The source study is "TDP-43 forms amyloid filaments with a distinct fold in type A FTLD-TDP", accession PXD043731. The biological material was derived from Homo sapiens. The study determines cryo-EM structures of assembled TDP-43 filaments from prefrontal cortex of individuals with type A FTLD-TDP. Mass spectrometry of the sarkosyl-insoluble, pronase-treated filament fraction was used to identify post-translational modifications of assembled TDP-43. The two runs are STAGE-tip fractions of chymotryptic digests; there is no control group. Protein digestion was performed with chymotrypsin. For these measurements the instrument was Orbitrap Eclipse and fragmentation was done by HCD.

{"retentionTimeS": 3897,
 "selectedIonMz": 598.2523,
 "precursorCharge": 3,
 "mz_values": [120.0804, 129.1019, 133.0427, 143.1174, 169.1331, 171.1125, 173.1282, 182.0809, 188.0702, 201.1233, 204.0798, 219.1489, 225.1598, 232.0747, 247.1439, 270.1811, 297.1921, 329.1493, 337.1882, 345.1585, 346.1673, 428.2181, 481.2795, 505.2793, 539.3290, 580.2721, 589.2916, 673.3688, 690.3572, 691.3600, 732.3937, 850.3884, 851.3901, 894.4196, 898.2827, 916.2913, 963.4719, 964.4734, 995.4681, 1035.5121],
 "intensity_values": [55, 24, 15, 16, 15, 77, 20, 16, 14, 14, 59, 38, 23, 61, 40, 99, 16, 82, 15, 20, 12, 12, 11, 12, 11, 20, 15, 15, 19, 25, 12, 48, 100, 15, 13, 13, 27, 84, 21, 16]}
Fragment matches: 505.2793 -> y4 | 673.3688 -> y6 +PA | 337.1882 -> y6^2 | 916.2913 -> b7 | 898.2827 -> b7-H2O | 120.0804 -> F immonium | 133.0427 -> C(cam) immonium
Plausible peptides:
- EC[Carbamidomethyl]HQMDDFGPAKNLM (confidence 0.60)